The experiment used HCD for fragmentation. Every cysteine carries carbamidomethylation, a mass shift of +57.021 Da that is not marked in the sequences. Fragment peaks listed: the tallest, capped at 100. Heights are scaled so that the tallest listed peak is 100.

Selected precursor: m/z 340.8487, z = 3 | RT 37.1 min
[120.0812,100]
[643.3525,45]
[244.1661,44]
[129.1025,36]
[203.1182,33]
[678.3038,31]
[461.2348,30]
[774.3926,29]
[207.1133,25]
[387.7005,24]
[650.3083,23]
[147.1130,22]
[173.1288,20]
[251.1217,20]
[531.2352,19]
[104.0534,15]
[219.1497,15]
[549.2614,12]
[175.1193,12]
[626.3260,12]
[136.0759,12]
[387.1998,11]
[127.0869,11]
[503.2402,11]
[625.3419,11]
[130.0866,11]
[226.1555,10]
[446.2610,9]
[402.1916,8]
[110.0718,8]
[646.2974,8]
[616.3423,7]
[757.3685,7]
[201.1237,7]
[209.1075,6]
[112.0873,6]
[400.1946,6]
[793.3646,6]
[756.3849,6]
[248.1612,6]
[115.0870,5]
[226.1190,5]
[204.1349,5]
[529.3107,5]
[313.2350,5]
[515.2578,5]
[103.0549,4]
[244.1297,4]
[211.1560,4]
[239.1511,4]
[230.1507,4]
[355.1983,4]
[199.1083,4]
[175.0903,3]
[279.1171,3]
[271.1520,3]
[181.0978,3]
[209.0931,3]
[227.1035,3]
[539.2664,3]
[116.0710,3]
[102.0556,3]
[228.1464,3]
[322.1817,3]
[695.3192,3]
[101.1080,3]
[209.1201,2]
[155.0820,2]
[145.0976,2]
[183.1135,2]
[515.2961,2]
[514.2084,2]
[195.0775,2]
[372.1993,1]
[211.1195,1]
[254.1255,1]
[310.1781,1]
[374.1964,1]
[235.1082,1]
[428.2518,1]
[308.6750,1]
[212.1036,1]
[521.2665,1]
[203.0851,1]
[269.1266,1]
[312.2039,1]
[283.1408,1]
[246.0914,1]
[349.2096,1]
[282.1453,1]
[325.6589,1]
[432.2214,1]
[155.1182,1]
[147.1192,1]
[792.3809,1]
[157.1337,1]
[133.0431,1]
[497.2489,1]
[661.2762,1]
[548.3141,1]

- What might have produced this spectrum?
  - VFMNREPK, firm

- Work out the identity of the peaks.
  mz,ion
101.1080,immonium K
102.0556,immonium E
104.0534,immonium M
112.0873,immonium R-NH3
120.0812,immonium F
129.1025,y1-H2O
130.0866,y1-NH3
147.1130,y1
199.1083,internal-EP-CO
209.0931,internal-EP-H2O
219.1497,a2
226.1555,y2-H2O
227.1035,internal-EP
244.1661,y2
246.0914,internal-MN
251.1217,internal-FM-CO
271.1520,internal-NR
279.1171,internal-FM
322.1817,y5²⁺
355.1983,y3-H2O
387.7005,y6²⁺
400.1946,internal-NRE
402.1916,internal-MNR
461.2348,y7²⁺
497.2489,internal-NREP
529.3107,y4
531.2352,internal-MNRE
549.2614,internal-FMNR
625.3419,y5-H2O
626.3260,y5-NH3
643.3525,y5
756.3849,y6-H2O
757.3685,y6-NH3
774.3926,y6

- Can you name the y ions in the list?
  y1, y2, y4, y5, y6 and y7.